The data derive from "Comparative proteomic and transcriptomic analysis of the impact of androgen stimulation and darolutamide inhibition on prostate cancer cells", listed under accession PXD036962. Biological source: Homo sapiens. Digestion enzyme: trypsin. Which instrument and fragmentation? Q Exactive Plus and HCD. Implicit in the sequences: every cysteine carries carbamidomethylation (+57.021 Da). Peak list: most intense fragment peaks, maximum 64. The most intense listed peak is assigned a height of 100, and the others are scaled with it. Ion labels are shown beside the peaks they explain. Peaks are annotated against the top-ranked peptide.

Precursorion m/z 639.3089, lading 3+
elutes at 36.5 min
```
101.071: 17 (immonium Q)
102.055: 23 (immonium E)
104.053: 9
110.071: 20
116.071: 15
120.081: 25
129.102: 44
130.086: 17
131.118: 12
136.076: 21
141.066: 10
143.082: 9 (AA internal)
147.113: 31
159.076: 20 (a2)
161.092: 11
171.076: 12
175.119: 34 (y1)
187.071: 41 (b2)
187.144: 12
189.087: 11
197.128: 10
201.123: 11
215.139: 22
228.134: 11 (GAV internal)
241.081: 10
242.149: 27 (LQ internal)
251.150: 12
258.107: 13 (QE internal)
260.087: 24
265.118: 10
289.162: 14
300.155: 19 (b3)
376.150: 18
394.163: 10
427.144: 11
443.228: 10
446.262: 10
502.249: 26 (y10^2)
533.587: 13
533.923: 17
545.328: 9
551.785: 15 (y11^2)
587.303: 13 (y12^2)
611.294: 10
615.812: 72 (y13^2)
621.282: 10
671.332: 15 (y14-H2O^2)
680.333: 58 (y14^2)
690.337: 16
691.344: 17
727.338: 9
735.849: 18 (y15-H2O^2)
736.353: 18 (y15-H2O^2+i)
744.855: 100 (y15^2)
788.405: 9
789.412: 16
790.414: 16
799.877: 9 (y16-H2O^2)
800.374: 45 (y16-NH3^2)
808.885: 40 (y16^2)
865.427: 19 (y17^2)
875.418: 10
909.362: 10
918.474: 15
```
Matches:
1) GELQEEGAVGGAAEETGRR - 99%
PTMs: none | Elemental formula: C76H126N26O32 | Calculated mass: 1914.9031 Da | Mass error: +0.9 ppm | Protein match: Pecanex-like protein 3 (PCNX3, Q9H6A9) | Position in protein: 558-576 | Taxon: Homo sapiens | Precursor neutral mass: 1914.905 Da